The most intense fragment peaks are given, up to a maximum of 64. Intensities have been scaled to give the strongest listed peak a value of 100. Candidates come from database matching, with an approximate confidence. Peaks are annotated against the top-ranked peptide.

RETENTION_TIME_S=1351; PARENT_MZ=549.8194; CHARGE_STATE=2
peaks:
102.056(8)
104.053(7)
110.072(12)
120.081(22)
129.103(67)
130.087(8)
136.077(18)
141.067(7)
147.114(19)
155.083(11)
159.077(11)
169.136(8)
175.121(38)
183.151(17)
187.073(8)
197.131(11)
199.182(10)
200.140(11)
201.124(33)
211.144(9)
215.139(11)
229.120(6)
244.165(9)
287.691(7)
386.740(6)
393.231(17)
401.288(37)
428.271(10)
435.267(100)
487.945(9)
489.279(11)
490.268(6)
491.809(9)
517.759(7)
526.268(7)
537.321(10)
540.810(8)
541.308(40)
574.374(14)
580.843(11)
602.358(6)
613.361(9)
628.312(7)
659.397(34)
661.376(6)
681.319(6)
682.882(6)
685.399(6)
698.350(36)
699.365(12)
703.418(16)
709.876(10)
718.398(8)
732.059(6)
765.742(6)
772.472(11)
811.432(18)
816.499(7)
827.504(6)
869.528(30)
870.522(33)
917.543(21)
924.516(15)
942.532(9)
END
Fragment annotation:
- y1, 175.121
- y3, 401.288
- y5, 613.361
- y7, 827.504
- y8, 942.532
- b6, 698.350
- b7, 811.432
- b8, 924.516
- b6-NH3, 681.319
- parent-H2O^2, 540.810
- parent-NH3^2, 541.308
Best hit: RDTLPDILR
Match probability: 99%
Elemental formula: C47H83N15O15
Calculated mass: 1097.6193 Da
Mass error: +4.5 ppm
Intensity explained: 22%
Backbone bonds with an ion: 6 of 8
Organism: Acididesulfobacillus acetoxydans
Measured neutral mass: 1097.624 Da
Order not fixed by the main ion series: T3-L4, P5-D6

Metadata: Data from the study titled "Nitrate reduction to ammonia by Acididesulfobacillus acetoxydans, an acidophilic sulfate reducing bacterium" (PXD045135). Organism: Acididesulfobacillus acetoxydans. Experimental condition: strain: DSM 29876; material: cells; medium: anoxic basal medium with glycerol and yeast extract; time: mid-exponential phase; treatment: sulfate as electron acceptor (20 mM sulfate). Enzyme: trypsin. The instrument was Orbitrap Exploris 480, and the fragmentation method was HCD.